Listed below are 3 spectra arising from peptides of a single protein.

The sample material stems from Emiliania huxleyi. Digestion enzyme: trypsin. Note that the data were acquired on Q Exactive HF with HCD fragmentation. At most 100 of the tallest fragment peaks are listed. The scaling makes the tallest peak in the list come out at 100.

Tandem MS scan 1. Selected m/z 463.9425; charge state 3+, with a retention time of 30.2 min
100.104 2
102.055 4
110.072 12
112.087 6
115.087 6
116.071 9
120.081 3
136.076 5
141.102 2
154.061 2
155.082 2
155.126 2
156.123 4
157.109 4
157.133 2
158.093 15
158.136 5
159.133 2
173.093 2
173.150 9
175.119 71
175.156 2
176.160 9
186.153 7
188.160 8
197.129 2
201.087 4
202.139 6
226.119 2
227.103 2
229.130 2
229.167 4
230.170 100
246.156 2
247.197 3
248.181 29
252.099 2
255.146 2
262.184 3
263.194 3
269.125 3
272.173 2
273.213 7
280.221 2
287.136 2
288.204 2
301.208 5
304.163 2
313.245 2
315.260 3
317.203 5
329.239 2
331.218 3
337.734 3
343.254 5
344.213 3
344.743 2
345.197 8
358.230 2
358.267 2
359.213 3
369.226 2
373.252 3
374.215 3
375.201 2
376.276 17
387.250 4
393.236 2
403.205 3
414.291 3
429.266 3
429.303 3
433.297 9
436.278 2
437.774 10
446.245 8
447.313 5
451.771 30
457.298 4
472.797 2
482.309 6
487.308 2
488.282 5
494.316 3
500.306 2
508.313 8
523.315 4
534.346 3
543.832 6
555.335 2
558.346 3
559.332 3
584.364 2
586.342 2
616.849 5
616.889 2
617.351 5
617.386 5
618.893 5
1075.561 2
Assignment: (tmt)-DK(tmt)AEIAER
Estimated probability: 99%
Ions assigned:
  102.06 imm E
  112.09 imm R-NH3
  157.11 y_1-H2O
  158.09 y_1-NH3
  175.12 y_1
  230.17 cleaved tag
  287.14 y_2-NH3
  304.16 y_2
  317.20 a_1
  345.20 b_1
  375.20 y_3
  387.25 b_3²⁺
  451.77 b_4²⁺
  488.28 y_4
  508.31 b_5²⁺
  523.32 y_7²⁺
  543.83 b_6²⁺
  558.35 internal K(tmt)AE

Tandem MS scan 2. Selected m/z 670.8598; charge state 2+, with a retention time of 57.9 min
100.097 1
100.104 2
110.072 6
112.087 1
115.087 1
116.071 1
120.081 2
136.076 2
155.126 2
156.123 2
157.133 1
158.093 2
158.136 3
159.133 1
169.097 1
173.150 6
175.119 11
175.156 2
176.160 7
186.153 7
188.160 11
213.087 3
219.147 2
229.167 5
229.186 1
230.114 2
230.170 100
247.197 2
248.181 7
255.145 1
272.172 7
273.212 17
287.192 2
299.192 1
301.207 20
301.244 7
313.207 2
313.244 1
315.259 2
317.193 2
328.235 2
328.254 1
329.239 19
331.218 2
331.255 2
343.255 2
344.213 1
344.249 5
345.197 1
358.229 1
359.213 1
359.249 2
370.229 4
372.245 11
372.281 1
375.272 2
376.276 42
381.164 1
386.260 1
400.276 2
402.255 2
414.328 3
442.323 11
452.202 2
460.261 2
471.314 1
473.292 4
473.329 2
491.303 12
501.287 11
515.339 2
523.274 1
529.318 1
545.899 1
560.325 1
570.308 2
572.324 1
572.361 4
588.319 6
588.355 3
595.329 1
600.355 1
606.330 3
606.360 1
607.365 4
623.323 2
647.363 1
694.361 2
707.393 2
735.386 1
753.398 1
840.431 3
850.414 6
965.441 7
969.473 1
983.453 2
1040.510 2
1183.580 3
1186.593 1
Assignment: (tmt)-AAESFDDK(tmt)
Estimated probability: 99%
Ions assigned:
  120.08 imm F
  230.17 cleaved tag
  273.21 a_1
  301.21 b_1
  344.25 a_2
  359.25 y_1-NH3
  372.25 b_2
  376.28 y_1
  473.29 a_3
  491.30 y_2
  501.29 b_3
  560.33 a_4
  570.31 b_4-H2O
  588.32 b_4
  606.33 y_3
  707.39 a_5
  735.39 b_5
  753.40 y_4
  840.43 y_5
  850.41 b_6
  965.44 b_7
  969.47 y_6
  1040.51 y_7

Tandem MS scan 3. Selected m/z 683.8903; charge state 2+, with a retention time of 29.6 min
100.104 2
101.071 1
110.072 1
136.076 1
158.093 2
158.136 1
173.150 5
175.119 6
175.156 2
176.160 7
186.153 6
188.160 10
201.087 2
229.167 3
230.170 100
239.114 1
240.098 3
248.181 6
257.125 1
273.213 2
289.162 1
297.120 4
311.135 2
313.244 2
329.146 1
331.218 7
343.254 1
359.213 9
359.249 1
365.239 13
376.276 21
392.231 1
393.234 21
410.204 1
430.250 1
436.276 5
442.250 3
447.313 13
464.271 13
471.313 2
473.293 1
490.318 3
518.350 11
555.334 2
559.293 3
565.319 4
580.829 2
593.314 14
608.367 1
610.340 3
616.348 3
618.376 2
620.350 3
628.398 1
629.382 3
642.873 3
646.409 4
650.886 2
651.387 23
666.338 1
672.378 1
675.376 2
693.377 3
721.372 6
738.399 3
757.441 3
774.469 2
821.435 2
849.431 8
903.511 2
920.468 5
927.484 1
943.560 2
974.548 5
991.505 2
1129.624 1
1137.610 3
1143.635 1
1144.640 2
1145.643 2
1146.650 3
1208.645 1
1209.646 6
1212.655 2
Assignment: (tmt)-YAEQQAAK(tmt)
Estimated probability: 99%
Ions assigned:
  101.07 imm Q
  136.08 imm Y
  230.17 cleaved tag
  311.14 internal AEQ-H2O
  329.15 internal AEQ
  359.25 y_1-NH3
  365.24 a_1
  376.28 y_1
  393.23 b_1
  436.28 a_2
  447.31 y_2
  464.27 b_2
  518.35 y_3
  565.32 a_3
  593.31 b_3
  628.40 y_4-H2O
  629.38 y_4-NH3
  646.41 y_4
  675.38 prec-NH3²⁺
  693.38 a_4
  721.37 b_4
  757.44 y_5-NH3
  774.47 y_5
  821.44 a_5
  849.43 b_5
  903.51 y_6
  920.47 b_6
  974.55 y_7
  991.51 b_7

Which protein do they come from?
Uncharacterized protein (EMIHUDRAFT_444583, R1CEI4).

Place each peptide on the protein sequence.
DKAEIAER (204-211), AAESFDDK (214-221), YAEQQAAK (361-368).

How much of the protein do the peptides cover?
covered=24; length=439 residues; coverage=5%